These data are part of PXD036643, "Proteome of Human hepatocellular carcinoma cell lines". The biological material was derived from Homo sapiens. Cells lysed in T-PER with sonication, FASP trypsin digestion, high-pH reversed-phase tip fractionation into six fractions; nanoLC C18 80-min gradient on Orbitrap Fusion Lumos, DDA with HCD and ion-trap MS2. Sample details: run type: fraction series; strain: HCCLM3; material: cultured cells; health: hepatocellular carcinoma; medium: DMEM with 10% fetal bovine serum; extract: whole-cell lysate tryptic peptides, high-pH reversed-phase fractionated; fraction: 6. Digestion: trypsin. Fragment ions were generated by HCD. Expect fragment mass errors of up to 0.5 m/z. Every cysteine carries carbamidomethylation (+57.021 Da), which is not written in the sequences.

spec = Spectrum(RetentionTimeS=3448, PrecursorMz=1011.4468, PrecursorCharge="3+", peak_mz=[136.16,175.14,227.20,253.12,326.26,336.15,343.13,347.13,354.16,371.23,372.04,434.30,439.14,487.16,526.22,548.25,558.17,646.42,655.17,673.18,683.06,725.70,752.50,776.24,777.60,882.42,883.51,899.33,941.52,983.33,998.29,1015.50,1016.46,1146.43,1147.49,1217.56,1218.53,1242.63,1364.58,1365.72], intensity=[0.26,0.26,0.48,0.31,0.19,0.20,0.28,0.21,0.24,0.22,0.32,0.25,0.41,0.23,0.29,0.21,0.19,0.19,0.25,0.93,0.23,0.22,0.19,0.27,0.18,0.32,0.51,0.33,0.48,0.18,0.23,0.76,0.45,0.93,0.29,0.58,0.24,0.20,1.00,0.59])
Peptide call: DSENKGASSPDM(+15.99)EPSYGGGLFDMVKGGAGR
Assignment confidence: 45%
Other contenders: QGSYHEQSVDRSGHSGYHHSHTTPQGR, probability 5%; other, probability 50%
The fragments do not clearly separate these candidates.
Measured neutral mass: 3031.319 Da
Peak annotations, assuming the first:
| m/z | ion |
|---|---|
| 136.16 | imm. Y |
| 175.14 | y1 |
| 343.13 | y4-17 |
| 439.14 | b9(2+) |
| 487.16 | b10(2+) |
| 683.06 | b13(2+) |
| 777.60 | y16-18(2+) or y23(3+) |
| 899.33 | y18(2+) |
| 998.29 | b20(2+) |
| 1217.56 | b12-18 |
| 1218.53 | b12-18 M+1 |
| 1364.58 | b13 |